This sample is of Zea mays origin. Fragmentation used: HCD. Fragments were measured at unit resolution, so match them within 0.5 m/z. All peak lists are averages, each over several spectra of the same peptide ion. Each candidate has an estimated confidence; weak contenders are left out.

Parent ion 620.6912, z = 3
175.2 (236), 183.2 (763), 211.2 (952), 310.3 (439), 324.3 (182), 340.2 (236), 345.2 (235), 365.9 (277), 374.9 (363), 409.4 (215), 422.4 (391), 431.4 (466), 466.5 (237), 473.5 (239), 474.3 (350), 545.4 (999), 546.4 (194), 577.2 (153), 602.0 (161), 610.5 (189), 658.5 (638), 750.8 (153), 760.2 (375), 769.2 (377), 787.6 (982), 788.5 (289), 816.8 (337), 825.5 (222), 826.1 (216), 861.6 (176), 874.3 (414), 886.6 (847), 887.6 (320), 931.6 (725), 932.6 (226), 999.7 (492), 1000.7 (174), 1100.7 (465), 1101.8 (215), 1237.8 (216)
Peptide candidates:
#1 IPLEVAHTLVEIAEVAR (confidence 0.99)
Molecular formula: C84H142N22O25; Explained intensity: 72%; Bond coverage: 13 of 16; Order not shown by the fragments: E4-A6, V15-A16
Fragment matches:
m/z 175.2: y1
m/z 345.2: y3
m/z 474.3: y4
m/z 545.4: y5
m/z 658.5: y6
m/z 787.6: y7
m/z 886.6: y8
m/z 999.7: y9
m/z 1100.7: y10
m/z 1237.8: y11
m/z 769.2: y14++
m/z 825.5: y15++
m/z 874.3: y16++
m/z 211.2: b2
m/z 324.3: b3
m/z 861.6: b8
m/z 431.4: b8++
m/z 602.0: b11++
m/z 610.5: y11-H2O++
m/z 422.4: b8-H2O++
m/z 183.2: a2
m/z 546.4: y5 isotope
m/z 788.5: y7 isotope
m/z 887.6: y8 isotope
m/z 1000.7: y9 isotope
m/z 1101.8: y10 isotope